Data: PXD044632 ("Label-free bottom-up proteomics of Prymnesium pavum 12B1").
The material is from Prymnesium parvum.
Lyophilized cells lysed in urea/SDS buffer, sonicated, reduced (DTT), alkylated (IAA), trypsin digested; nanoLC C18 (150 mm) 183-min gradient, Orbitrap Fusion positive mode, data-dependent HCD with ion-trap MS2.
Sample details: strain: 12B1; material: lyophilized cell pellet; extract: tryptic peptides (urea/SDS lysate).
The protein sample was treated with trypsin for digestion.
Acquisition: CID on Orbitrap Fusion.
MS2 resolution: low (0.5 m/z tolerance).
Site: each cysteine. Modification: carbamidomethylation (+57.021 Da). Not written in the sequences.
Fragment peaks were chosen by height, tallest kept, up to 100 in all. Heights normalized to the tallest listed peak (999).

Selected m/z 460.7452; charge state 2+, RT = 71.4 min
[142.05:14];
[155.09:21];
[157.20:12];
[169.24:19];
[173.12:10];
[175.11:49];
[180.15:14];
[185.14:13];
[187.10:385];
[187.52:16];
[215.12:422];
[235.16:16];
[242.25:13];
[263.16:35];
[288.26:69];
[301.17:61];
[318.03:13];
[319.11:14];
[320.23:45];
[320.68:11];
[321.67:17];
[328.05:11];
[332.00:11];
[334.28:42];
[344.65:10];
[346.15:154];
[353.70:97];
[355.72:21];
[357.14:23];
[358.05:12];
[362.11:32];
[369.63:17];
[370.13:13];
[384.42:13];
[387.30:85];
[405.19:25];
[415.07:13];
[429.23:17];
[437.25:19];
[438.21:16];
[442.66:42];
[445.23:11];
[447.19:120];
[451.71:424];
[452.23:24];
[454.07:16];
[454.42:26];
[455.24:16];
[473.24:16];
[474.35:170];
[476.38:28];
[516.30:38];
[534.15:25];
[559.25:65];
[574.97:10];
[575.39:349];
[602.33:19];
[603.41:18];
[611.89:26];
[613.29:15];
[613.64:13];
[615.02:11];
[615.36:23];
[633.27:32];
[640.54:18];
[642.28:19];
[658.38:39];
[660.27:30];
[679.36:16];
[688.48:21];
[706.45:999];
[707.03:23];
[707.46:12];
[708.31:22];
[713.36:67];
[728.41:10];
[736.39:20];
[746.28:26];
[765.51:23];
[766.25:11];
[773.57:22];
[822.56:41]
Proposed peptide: DVMTSVLR 99%
Molecular formula: C38H69N11O13S
Precursor mass error: -4.2 ppm
Share of listed intensity explained: 72%
Backbone bonds with an ion: 6 of 7
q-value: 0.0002
Measured neutral mass: 919.476 Da
Order taken from the database: D1-V2
Marked peaks: y1 = 175.11, a2 = 187.10, b2 = 215.12, y2 = 288.26, b3 = 346.15, y6++ = 353.70, y3 = 387.30, b4 = 447.19, parent-H2O++ = 451.71, y4 = 474.35, b5-H2O = 516.30, b5 = 534.15, y5 = 575.39, b6-H2O = 615.36, b6 = 633.27, y6-H2O = 688.48, y6 = 706.45, b7 = 746.28